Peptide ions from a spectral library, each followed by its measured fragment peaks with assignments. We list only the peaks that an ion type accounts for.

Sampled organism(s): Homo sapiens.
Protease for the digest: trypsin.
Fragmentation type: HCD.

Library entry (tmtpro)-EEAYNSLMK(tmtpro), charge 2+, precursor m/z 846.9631
136.075 (102) "imm(Y)"
202.083 (35) "internal-NS"
278.113 (43) "internal-YN"
305.216 (415) "cleaved tag"
315.166 (39) "internal-NSL"
347.135 (35) "internal-YNS-H2O"
365.145 (33) "internal-YNS"
406.264 (203) "a1"
434.259 (768) "b1"
451.322 (954) "y1"
535.307 (259) "a2"
563.302 (871) "b2"
582.362 (906) "y2"
606.343 (227) "a3"
634.339 (999) "b3"
695.446 (360) "y3"
764.465 (40) "y4-H2O"
769.406 (308) "a4"
782.478 (549) "y4"
797.402 (681) "b4"
837.955 (71) "precursor-H2O++"
838.449 (129) "precursor-NH3++"
879.493 (60) "y5-NH3"
883.452 (125) "a5"
896.521 (450) "y5"
911.444 (804) "b5"
970.482 (264) "a6"
980.466 (348) "b6-H2O"
998.477 (893) "b6"
1059.585 (326) "y6"
1083.566 (204) "a7"
1093.550 (366) "b7-H2O"
1111.560 (605) "b7"
1130.620 (221) "y7"
1214.604 (41) "a8"
1224.593 (38) "b8-H2O"
1225.577 (54) "b8-NH3"
1242.601 (419) "b8"
1259.662 (221) "y8"
Est. probability: 0.99

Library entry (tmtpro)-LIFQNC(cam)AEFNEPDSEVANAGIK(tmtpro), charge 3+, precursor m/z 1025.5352
120.081 (350) "imm(F)"
171.113 (41) "internal-VA"
185.092 (73) "internal-PD-CO"
186.088 (51) "internal-AN"
199.071 (42) "internal-SE-H2O"
213.087 (178) "internal-PD"
217.082 (39) "internal-SE"
226.083 (66) "internal-NE-H2O"
244.093 (129) "internal-NE"
262.119 (65) "internal-FN"
275.081 (43) "internal-NC(cam)"
276.135 (59) "internal-FQ"
282.109 (72) "internal-PDS-H2O"
300.118 (123) "internal-PDS"
305.216 (247) "cleaved tag"
316.150 (44) "internal-SEV"
361.119 (67) "internal-C(cam)AE"
390.306 (103) "a1"
391.162 (68) "internal-EFN"
403.760 (39) "y5++"
418.299 (446) "b1"
429.161 (195) "internal-EPDS"
451.321 (999) "y1"
475.164 (41) "internal-NC(cam)AE"
528.231 (59) "internal-PDSEV"
531.383 (705) "b2"
564.405 (167) "y2"
599.268 (68) "internal-PDSEVA"
621.425 (709) "y3"
650.459 (58) "a3"
678.451 (437) "b3"
692.463 (385) "y4"
789.485 (63) "b4-NH3"
806.507 (761) "b4"
860.525 (65) "y6-NH3"
877.541 (423) "y6"
920.556 (249) "b5"
976.614 (106) "y7"
1052.596 (105) "a6"
1080.579 (200) "b6"
1151.613 (168) "b7"
1192.694 (40) "y9"
1252.673 (67) "a8"
1280.662 (317) "b8"
1404.776 (111) "y11"
1427.739 (147) "b9"
1541.786 (64) "b10"
1670.813 (137) "b11"
Est. probability: 0.99